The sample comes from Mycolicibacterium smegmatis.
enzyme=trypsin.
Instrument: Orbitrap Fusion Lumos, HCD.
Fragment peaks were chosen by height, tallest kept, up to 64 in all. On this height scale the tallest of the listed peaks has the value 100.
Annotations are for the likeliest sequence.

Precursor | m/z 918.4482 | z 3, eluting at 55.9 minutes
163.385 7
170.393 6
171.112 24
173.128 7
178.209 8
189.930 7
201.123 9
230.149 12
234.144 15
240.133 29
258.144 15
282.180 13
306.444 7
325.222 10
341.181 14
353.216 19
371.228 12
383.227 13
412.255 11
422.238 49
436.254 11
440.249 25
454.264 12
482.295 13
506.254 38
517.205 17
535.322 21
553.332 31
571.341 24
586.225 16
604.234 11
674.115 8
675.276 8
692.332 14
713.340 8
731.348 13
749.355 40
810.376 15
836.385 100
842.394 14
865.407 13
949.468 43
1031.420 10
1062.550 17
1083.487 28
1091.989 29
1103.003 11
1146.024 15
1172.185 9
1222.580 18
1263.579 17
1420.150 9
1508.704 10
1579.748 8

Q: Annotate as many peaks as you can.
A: 234.144: y2, 506.254: y5, 692.332: y6, 749.355: y7, 836.385: y8, 949.468: y9, 1062.550: y10, 1222.580: y11, 1508.704: y14, 1579.748: y15, 1091.989: y21++, 171.112: b2, 258.144: b3, 371.228: b4, 571.341: b6, 731.348: y7-H2O, 1083.487: y21-NH3++, 240.133: b3-H2O, 353.216: b4-H2O, 440.249: b5-H2O, 553.332: b6-H2O, 230.149: a3, 173.128: internal SI-CO, 201.123: internal SI, 517.205: internal PTSC[Carbamidomethyl]A, 604.234: internal PTSC[Carbamidomethyl]AS

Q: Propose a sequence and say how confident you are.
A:
1) VASISLPTSC[Carbamidomethyl]ASAGTQC[Carbamidomethyl]LISGWGNTKS (prob. 0.99)

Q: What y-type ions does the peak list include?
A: y2, y5, y6, y7, y8, y9, y10, y11, y14, y15 and y21.

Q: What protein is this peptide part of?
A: Serine protease 1 (PRSS1, P00760, Bos taurus), residues 123 to 149.

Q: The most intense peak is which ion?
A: Ion y8 is the peak at m/z 836.385: the last 8 residues (SGWGNTKS), charge 1+.